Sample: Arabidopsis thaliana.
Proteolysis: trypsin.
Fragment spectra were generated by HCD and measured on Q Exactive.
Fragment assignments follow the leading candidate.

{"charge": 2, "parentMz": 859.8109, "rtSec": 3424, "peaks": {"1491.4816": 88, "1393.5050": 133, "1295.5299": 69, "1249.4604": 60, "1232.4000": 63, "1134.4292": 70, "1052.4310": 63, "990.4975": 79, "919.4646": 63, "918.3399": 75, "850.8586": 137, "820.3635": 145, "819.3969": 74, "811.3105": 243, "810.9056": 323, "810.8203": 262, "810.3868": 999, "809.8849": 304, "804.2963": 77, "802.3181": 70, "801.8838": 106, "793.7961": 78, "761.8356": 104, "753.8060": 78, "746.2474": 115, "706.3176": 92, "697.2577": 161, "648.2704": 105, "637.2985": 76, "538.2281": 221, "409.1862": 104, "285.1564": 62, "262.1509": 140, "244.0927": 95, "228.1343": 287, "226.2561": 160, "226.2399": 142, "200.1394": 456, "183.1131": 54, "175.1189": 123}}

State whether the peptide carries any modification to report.
Yes, namely phosphorylation on S6, phosphorylation on S9 and oxidation on M12.

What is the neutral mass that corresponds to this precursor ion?
Take the m/z, subtract 1.00728, multiply what remains by 2, and you get 1717.607 Da.

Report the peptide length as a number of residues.
The peptide is 14 residues long.

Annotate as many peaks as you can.
* 175.12 = y1
* 262.15 = y2
* 409.19 = y3
* 538.23 = y4
* 637.30 = y5
* 804.30 = y6
* 918.34 = y7
* 1232.40 = y9
* 1491.48 = y12
* 746.25 = y12++
* 228.13 = b2
* 285.16 = b3
* 706.32 = y6-H3PO4
* 820.36 = y7-H3PO4
* 1134.43 = y9-H3PO4
* 1249.46 = y10-H3PO4
* 1393.51 = y12-H3PO4
* 697.26 = y12-H3PO4++
* 753.81 = y13-H3PO4++
* 200.14 = a2
* 810.82 = p-H3PO4++

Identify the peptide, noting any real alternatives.
NLGSDS[+79.9663]FNS[+79.9663]VEM[+15.9949]SR (very high, 99%)

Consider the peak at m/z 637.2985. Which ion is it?
m/z 637.2985 is labelled y5, which refers to the last 5 residues (VEMSR), charge 1+.

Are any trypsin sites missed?
None present.

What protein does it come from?
PAN domain-containing protein At5g03700 (At5g03700, Q9LZR8), residues 468 to 481.

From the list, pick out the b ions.
b2 and b3.